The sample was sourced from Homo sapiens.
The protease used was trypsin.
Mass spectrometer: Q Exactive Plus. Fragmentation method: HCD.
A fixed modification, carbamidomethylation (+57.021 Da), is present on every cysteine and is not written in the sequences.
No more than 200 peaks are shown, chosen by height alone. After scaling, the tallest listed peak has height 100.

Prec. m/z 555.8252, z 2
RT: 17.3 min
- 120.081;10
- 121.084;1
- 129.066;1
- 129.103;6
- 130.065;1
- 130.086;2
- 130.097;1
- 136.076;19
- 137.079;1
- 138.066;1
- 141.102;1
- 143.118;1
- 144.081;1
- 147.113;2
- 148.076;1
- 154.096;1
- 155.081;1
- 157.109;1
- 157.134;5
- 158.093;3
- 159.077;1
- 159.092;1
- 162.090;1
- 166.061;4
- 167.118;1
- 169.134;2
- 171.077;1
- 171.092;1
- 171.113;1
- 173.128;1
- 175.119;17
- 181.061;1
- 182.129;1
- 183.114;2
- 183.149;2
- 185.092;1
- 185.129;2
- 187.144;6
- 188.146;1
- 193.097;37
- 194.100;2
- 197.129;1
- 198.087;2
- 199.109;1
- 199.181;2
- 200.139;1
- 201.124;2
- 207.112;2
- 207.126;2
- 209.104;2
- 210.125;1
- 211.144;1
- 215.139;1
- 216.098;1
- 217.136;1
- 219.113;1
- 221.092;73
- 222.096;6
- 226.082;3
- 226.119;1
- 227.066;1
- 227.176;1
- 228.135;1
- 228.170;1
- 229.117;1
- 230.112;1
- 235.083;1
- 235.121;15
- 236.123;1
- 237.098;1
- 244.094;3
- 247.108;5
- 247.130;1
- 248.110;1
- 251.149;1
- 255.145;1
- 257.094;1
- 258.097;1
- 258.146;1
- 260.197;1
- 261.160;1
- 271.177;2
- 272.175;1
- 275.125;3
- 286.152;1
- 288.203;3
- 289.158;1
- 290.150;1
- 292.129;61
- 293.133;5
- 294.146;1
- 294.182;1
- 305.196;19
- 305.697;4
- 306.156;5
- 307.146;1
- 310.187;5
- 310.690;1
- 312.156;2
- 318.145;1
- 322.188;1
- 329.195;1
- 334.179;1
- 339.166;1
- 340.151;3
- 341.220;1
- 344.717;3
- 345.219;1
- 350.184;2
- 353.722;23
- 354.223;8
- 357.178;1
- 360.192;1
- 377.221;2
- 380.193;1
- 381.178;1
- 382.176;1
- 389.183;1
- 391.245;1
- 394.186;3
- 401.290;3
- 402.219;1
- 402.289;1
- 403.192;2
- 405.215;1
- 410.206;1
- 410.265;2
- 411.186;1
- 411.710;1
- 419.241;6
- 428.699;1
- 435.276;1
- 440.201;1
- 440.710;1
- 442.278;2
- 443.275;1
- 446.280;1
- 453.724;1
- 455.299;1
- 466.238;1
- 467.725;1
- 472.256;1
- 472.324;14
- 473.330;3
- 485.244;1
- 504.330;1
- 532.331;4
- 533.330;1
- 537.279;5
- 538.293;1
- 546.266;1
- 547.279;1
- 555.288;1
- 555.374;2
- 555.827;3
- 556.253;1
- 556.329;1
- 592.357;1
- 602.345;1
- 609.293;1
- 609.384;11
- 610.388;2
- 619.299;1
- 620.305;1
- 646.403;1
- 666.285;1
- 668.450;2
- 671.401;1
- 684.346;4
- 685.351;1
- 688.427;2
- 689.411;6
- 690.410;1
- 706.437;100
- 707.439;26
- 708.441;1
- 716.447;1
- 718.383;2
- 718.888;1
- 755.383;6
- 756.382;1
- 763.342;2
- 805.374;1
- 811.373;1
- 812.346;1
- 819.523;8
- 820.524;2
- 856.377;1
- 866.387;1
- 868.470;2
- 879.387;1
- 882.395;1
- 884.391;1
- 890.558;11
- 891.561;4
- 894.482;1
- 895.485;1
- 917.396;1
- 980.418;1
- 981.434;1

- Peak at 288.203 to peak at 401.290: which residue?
  Difference 113.087, in line with leucine or isoleucine (L/I) (residue mass 113.084).

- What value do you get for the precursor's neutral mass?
  1109.636 Da. Working: subtract the proton mass 1.00728 from the m/z, then multiply by 2.

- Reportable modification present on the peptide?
  No, none to report.

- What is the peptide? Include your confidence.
  - GYALPHAILR (99%)

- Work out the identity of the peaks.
  175.119 = y1, 288.203 = y2, 401.290 = y3, 472.324 = y4, 609.384 = y5, 305.196 = y5^2, 706.437 = y6, 353.722 = y6^2, 819.523 = y7, 410.265 = y7^2, 890.558 = y8, 221.092 = b2, 292.129 = b3, 405.215 = b4, 157.109 = y1-H2O, 158.093 = y1-NH3, 271.177 = y2-NH3, 455.299 = y4-NH3, 592.357 = y5-NH3, 689.411 = y6-NH3, 193.097 = a2, 377.221 = a4, 555.827 = precursor^2, 157.134 = internal-AL-CO, 183.149 = internal-LP-CO, 185.129 = internal-AL, 199.181 = internal-IL-CO, 207.126 = internal-PH-CO, 209.104 = internal-HA, 211.144 = internal-LP, 227.176 = internal-IL, 235.121 = internal-PH, 306.156 = internal-PHA, 322.188 = internal-HAI, 419.241 = internal-ALPH, 136.076 = imm Y, 137.079 = imm Y isotope, 194.100 = a2 isotope, 222.096 = b2 isotope, 236.123 = internal-PH isotope, 293.133 = b3 isotope, 305.697 = y5^2 isotope, 354.223 = y6^2 isotope, 402.289 = y3 isotope, 473.330 = y4 isotope, 556.329 = precursor^2 isotope, 610.388 = y5 isotope, 690.410 = y6-NH3 isotope, 707.439 = y6 isotope, 708.441 = y6 2nd isotope, 820.524 = y7 isotope, 891.561 = y8 isotope

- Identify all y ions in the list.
  y1, y2, y3, y4, y5, y6, y7 and y8.

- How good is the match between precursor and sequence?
  Error +1.2 ppm vs. calculated m/z 555.8246.